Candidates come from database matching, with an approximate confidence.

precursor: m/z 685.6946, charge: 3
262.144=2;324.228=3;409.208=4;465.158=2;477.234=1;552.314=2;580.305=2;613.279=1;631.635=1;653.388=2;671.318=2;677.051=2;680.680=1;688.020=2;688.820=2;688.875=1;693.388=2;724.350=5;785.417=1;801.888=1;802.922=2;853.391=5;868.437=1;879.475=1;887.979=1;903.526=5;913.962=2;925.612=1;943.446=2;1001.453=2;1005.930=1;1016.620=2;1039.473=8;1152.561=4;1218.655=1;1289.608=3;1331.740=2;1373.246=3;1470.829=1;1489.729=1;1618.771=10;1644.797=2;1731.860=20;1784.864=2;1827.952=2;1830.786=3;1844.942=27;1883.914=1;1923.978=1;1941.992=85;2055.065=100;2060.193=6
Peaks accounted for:
- y3, 409.208
- y6, 724.350
- y7, 853.391
- y8, 1039.473
- y9, 1152.561
- y10, 1289.608
- y11^2, 688.820
- y12, 1489.729
- y13, 1618.771
- y14, 1731.860
- y15, 1844.942
- y16, 1941.992
- b3, 324.228
- b8, 903.526
- b9, 1016.620
- b11, 1331.740
- y15-H2O^2, 913.962
- y16-H2O, 1923.978
- int SDFD, 465.158
- int PILELS, 653.388
Hits:
1. LPILELSHIWELSDFDK (99%)
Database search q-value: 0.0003
Taxon: Mus musculus
Stretches of unproven order: L12-D14, F15-K17

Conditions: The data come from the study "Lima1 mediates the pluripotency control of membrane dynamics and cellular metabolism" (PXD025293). The sample was sourced from Mus musculus. Conditions of this sample: treatment: proximity-dependent biotinylation of Lima1 interactors; extract: anti-biotin antibody enrichment of biotinylated peptides. Proteins were cut into peptides with trypsin. Instrument for these spectra: timsTOF Pro. Multiply charged fragments may be listed at their singly charged m/z, since the data were charge-deconvoluted.